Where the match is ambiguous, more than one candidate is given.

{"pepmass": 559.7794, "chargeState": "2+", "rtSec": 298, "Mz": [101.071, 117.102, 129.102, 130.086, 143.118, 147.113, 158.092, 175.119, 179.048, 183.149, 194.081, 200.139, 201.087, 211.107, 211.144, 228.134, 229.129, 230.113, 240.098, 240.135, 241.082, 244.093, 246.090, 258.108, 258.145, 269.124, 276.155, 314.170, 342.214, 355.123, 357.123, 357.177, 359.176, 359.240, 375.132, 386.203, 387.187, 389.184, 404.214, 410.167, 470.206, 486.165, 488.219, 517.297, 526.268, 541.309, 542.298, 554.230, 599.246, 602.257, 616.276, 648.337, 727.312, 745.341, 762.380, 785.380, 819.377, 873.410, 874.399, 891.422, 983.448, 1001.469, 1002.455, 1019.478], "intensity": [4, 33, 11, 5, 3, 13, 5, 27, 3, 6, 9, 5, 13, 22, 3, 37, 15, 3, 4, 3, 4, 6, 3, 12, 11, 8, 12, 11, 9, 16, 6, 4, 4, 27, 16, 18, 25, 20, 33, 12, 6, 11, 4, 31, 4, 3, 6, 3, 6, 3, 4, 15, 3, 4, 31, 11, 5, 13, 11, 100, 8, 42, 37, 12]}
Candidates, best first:
  VQENMIQEK 99%
Formula: C46H79N13O17S | Precursor error: +0.4 ppm | Cleavages seen: 8 of 8 | Measured neutral mass: 1117.544 Da | Residues the ladder does not order: none
Fragment ions: 101.071: Imm-Q; 129.102: y1-H2O+; 130.086: y1-NH3+; 147.113: y1+; 200.139: a2+; 211.107: b2-NH3+; 228.134: b2+; 230.113: internal QE-CO; 240.098: internal QE-H2O; 244.093: internal EN; 246.090: internal NM; 258.108: internal QE; 258.145: y2-H2O+; 276.155: y2+; 357.123: internal ENM-H2O; 357.177: b3+; 359.176: internal NMI; 375.132: internal ENM; 386.203: y3-H2O+; 387.187: y3-NH3+; 404.214: y3+; 488.219: internal ENMI; 517.297: y4+; 602.257: b5+; 648.337: y5+; 762.380: y6+; 873.410: y7-H2O+; 874.399: y7-NH3+; 891.422: y7+; 1001.469: y8-H2O+; 1002.455: y8-NH3+; 1019.478: y8+

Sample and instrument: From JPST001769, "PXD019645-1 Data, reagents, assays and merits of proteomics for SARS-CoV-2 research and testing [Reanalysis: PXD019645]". Digestion enzyme: trypsin. The instrument was Orbitrap Fusion Lumos.